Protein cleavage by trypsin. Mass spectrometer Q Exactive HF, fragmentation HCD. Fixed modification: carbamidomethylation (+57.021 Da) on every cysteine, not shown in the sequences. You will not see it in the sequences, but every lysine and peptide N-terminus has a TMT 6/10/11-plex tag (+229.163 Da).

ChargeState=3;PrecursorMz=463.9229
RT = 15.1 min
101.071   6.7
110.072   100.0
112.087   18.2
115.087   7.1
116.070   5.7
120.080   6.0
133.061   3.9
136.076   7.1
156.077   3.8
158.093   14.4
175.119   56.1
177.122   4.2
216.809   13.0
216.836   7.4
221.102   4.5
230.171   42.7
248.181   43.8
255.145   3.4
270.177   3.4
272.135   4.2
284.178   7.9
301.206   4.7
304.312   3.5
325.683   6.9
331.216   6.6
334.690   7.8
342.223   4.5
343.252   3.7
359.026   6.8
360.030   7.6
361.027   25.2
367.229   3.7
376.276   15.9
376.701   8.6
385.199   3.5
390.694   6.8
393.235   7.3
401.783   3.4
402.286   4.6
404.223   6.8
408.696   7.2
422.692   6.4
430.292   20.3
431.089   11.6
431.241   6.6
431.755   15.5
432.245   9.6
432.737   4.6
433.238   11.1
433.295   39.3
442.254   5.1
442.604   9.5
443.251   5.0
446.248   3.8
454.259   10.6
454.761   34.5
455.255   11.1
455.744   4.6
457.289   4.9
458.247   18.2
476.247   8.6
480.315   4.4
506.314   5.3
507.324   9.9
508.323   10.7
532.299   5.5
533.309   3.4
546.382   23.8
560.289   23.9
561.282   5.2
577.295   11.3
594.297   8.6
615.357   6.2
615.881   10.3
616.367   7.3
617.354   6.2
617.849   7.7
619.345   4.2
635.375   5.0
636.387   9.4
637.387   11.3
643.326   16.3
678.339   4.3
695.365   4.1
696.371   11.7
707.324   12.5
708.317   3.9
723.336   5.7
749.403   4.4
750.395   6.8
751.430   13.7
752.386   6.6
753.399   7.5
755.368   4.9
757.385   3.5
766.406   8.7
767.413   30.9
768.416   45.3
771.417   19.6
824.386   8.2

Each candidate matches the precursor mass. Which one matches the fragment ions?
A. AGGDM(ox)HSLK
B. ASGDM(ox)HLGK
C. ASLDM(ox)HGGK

Candidate B. How many b and y ions does each candidate match? 2 for A, 8 for B and 3 for C.

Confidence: strong, 95%
Explained peaks:
ion	m/z
y1	376.28
y2	433.30
y3	546.38
y4 2+	342.22
b1	301.21
b4	560.29
b5	707.32
b6 2+	422.69
b5-CH4SO	643.33
parent-NH3 3+	458.25
imm H	110.07
cleaved tag	230.17